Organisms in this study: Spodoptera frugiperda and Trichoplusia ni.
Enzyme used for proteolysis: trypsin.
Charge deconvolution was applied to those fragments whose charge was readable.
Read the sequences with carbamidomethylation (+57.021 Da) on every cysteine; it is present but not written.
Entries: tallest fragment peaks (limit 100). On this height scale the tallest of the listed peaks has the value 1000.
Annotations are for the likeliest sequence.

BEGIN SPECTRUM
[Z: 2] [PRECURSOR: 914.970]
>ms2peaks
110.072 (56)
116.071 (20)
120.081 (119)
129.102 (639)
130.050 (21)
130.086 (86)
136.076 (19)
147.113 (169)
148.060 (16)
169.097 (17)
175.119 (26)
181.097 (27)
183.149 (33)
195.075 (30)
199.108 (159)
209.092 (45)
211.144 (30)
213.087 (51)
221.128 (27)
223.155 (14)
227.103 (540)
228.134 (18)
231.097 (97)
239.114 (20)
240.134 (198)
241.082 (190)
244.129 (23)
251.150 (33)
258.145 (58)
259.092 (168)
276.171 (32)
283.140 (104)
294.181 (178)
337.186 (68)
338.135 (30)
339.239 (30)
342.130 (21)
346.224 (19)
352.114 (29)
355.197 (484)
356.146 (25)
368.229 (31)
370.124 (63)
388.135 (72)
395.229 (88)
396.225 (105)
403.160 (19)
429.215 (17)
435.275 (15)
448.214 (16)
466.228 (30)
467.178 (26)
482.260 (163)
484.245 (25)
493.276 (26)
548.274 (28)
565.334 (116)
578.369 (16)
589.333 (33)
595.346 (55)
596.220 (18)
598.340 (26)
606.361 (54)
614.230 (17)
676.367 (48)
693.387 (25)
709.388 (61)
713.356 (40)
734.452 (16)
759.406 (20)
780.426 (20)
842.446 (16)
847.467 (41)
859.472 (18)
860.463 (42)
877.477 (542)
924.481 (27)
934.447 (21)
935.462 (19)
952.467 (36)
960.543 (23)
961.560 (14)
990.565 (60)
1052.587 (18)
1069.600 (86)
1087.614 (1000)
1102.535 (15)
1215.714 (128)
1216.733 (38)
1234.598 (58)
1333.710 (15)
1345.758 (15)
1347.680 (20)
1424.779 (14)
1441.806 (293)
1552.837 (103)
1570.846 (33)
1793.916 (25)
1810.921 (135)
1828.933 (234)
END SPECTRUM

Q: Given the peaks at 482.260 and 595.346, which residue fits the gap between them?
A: The distance between the peaks is 113.086, which fits the residue mass of leucine or isoleucine (L/I), 113.084.

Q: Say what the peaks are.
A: {"y10": 1087.61, "y1-H2O": 129.10, "y8": 877.48, "internal-EP": 227.10, "internal-PEK": 355.20, "y13": 1441.81, "p": 1828.93, "internal-EK-H2O": 240.13, "b2-H2O": 241.08, "y2": 294.18, "y1": 147.11, "b2": 259.09, "y4": 482.26, "internal-EP-CO": 199.11, "y11": 1215.71, "immonium F": 120.08, "internal-PEKPL": 565.33, "internal-LPAN": 396.23, "internal-PAN": 283.14, "y14-H2O": 1552.84, "a2": 231.10, "y3": 395.23, "y1-NH3": 130.09, "y10-H2O": 1069.60, "b3": 388.14, "internal-PEK-H2O": 337.19, "b3-H2O": 370.12, "y6": 709.39, "y9": 990.57, "internal-EK": 258.15, "b11": 1234.60, "y5": 595.35, "internal-PLPANL": 606.36, "internal-EP-H2O": 209.09, "b8": 952.47, "y14": 1570.85, "internal-PL-CO": 183.15, "y2-H2O": 276.17, "internal-PL": 211.14, "internal-KPL": 339.24, "internal-EEP-H2O": 338.14, "b4-H2O": 467.18, "internal-PLPAN": 493.28, "internal-EEP": 356.15, "b8-H2O": 934.45, "b12": 1347.68, "y7": 780.43, "y8-H2O": 859.47, "internal-NL": 228.13, "b5-H2O": 596.22, "internal-PA": 169.10, "b5": 614.23, "b10-H2O": 1102.54, "y13-NH3": 1424.78}

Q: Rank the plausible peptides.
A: EEEPEKPLPANLSTFK (confident)

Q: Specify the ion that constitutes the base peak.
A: m/z: 1087.614 | Ion: y10 | Description: the last 10 residues (PLPANLSTFK), charge 1+

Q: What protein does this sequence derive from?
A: Elongator complex protein 5 (LOC118274715, A0A9R0DCN7, Spodoptera frugiperda), residues 186 to 201; it is shared, with other genes numbering 1.

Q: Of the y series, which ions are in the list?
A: y1, y2, y3, y4, y5, y6, y7, y8, y9, y10, y11, y13 and y14.